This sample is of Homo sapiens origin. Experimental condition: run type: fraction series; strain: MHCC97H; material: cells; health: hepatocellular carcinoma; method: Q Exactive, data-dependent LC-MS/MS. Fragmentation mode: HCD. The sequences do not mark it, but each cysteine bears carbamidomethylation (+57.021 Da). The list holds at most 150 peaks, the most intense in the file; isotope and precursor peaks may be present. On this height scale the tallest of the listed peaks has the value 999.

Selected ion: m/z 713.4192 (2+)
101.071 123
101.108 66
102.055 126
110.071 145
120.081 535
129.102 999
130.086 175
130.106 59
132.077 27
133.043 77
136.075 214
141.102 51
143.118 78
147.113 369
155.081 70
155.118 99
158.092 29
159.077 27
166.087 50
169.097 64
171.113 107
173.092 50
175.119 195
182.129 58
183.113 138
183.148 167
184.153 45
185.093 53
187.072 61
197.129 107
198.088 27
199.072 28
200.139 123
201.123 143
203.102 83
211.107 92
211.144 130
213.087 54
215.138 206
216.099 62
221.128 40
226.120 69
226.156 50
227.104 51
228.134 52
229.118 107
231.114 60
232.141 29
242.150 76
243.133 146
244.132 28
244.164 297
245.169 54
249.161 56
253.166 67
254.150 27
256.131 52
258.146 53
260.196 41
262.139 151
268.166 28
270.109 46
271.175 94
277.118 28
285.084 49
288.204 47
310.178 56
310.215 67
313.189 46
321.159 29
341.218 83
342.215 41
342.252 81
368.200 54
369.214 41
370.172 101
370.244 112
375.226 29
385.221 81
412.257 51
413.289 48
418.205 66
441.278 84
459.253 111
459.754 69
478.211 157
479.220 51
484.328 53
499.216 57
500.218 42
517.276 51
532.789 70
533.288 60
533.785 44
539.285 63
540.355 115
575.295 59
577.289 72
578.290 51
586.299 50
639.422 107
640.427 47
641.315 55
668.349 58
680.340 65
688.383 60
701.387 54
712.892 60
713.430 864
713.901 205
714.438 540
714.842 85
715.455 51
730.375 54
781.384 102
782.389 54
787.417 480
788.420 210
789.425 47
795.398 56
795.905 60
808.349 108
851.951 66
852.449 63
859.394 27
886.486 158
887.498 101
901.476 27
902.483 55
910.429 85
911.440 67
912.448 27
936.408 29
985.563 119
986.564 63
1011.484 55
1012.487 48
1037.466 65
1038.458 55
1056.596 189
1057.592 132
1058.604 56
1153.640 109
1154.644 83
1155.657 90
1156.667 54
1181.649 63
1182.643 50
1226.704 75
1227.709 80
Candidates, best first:
* KAAVAVVPLVSEDK - high
Mods: none
Calculated mass: 1424.8239 Da
Explained intensity: 36%
Precursor neutral mass: 1424.824 Da
Residues whose order the peaks leave open: K1-A2, P8-L9, S11-E12
What each peak is: 129.102 -> y1-H2O+, 787.417 -> y7+, 147.113 -> y1+, 788.420 -> y7+ isotope, 1056.596 -> y10+, 130.086 -> y1-NH3+, 886.486 -> y8+, 478.211 -> y4+, 262.139 -> y2+, 183.113 -> b2-NH3+, 1057.592 -> y10+ isotope, 102.055 -> Imm-E, 200.139 -> b2+, 985.563 -> y9+, 540.355 -> b6+, 370.244 -> b4+, 639.422 -> b7+, 271.175 -> b3+, 1155.657 -> y11+, 441.278 -> b5+, 341.218 -> internal AVAV, 342.252 -> a4+, 1227.709 -> y12+ isotope, 242.150 -> internal AAV, 1226.704 -> y12+, 577.289 -> y5+, 253.166 -> b3-H2O+, 101.108 -> a1+, 986.564 -> y9+ isotope, 130.106 -> y1-H2O+ isotope, 182.129 -> b2-H2O+, 1058.604 -> y10+ 2nd isotope, 641.315 -> internal PLVSED, 1156.667 -> y11+ isotope, 578.290 -> y5+ isotope, 413.289 -> a5+, 789.425 -> y7+ 2nd isotope, 640.427 -> b7+ isotope, 313.189 -> internal AAVA, 244.132 -> y2-H2O+, 254.150 -> b3-NH3+